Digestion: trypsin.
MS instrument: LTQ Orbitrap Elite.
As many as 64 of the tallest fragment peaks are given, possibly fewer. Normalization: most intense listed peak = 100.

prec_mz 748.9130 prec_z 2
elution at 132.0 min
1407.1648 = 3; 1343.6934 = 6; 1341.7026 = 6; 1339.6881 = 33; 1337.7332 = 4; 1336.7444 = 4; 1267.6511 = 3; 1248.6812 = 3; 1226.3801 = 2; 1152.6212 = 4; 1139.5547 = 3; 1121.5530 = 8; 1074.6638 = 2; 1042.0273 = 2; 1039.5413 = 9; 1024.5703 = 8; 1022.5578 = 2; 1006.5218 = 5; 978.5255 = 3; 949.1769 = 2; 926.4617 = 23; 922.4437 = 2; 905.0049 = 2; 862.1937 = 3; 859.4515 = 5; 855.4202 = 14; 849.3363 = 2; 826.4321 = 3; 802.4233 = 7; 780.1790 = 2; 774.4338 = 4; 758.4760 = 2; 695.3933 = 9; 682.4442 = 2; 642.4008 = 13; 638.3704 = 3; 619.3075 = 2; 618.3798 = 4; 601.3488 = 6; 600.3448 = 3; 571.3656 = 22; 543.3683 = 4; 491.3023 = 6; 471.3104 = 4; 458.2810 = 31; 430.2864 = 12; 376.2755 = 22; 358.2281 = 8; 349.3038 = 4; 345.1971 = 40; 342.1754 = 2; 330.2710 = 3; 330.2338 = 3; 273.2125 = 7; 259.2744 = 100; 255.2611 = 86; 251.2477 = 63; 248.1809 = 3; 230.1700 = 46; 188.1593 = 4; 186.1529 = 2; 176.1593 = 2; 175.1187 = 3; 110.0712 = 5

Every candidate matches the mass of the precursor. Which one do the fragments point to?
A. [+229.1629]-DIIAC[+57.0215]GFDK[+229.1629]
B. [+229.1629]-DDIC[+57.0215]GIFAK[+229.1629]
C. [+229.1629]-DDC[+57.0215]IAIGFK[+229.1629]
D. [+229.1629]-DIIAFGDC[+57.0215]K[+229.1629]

A

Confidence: confident
Assignments:
ion	m/z
cleaved tag	230.1700
b1	345.1971
b2	458.2810
y6	926.4617
b3	571.3656
y1	376.2755
y5	855.4202
b4	642.4008
a2	430.2864
y4	695.3933
y7	1039.5413
b8	1121.5530
b5	802.4233
y2	491.3023
b6	859.4515
b7	1006.5218
a5	774.4338
a3	543.3683
y8	1152.6212
y3	638.3704
a7	978.5255